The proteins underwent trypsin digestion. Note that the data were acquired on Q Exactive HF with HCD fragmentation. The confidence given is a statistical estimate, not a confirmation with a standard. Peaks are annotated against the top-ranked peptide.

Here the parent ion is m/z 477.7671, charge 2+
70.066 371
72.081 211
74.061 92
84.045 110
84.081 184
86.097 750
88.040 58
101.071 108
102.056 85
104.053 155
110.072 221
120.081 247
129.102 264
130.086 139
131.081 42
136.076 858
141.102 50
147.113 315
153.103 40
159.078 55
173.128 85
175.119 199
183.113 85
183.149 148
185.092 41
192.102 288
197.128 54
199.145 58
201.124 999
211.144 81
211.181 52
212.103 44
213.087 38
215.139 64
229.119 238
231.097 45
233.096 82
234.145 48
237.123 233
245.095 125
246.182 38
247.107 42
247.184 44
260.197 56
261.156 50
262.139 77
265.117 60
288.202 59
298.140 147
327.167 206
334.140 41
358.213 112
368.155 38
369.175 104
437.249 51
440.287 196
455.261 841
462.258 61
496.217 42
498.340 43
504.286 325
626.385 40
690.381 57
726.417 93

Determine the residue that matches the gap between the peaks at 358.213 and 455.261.
Gap 97.048: proline (P), residue mass 97.053.

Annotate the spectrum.
70.066 is Imm-P | 84.081 is Imm-K-NH3 | 86.097 is Imm-L/I | 88.040 is a1 | 129.102 is y1-H2O | 130.086 is y1-NH3 | 131.081 is int. SA-CO | 147.113 is y1 | 159.078 is int. SA | 183.149 is int. IP-CO | 201.124 is a2 | 211.144 is int. IP | 212.103 is int. PN | 229.119 is b2 | 261.156 is y2 | 298.140 is b3-H2O | 358.213 is y3 | 369.175 is b4-H2O | 437.249 is y4-H2O | 455.261 is y4 | 726.417 is y7

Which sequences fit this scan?
DLSAIPPNK
Match confidence: secure, 99%
Alternatives: none

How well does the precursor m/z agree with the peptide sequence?
A theoretical m/z of 477.7664 puts the error at +1.5 ppm.

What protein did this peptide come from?
TLC domain-containing protein fld-1 (fld-1, G5EF48, Caenorhabditis elegans), residues 95 to 103.